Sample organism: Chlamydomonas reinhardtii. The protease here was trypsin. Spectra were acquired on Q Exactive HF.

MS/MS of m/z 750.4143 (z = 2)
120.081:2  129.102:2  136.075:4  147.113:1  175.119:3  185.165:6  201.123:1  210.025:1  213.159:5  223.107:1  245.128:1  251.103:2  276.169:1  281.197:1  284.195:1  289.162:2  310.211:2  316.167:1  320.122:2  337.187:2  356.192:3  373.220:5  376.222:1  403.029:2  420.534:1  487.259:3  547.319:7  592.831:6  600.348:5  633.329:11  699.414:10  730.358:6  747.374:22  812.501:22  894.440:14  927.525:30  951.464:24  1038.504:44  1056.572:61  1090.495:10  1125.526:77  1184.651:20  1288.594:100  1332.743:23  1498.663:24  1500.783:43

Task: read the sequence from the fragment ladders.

The precursor ion at m/z 750.4143 carries charge 2+, so its neutral mass is 1498.814 Da.

Start at 19.018 (water plus a proton) and follow the y series from the C-terminus:
y1 175.119: +156.101 = R
y2 276.169: +101.050 = T
y3 373.220: +97.051 = P
y4 487.259: +114.039 = N
y5 600.348: +113.089 = L/I
y6 699.414: +99.066 = V
y7 812.501: +113.087 = L/I
y8 927.525: +115.024 = D
y9 1056.572: +129.047 = E
y10 1184.651: +128.079 = K
Interval from the last y ion to the full peptide (MH+): 315.17 = residues not identified by this step

That gives [315.17]KEDLVLNPTR; these steps do not settle the rest. I and L are not distinguished.

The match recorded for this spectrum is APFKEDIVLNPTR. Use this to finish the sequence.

315.17 Da is APF, whose residues add up to 315.158.
The whole peptide comes to 1498.814 Da, against 1498.814 measured.

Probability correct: 0.99
Assigned peaks:
mz,ion
120.08,F immonium
175.12,y1
276.17,y2
316.17,b3
356.19,y3-NH3
373.22,y3
487.26,y4
592.83,y10^2+
600.35,y5
699.41,y6
812.50,y7
927.53,y8
1056.57,y9
1184.65,y10
Likely also present: LVYSSGFNSGSLGGR/2 at m/z 750.87, with b2 213.16, y3 289.16, b3 376.22, y7 633.33, y8 747.37, y9 894.44, y10 951.46, y11 1038.50, y12 1125.53, y13 1288.59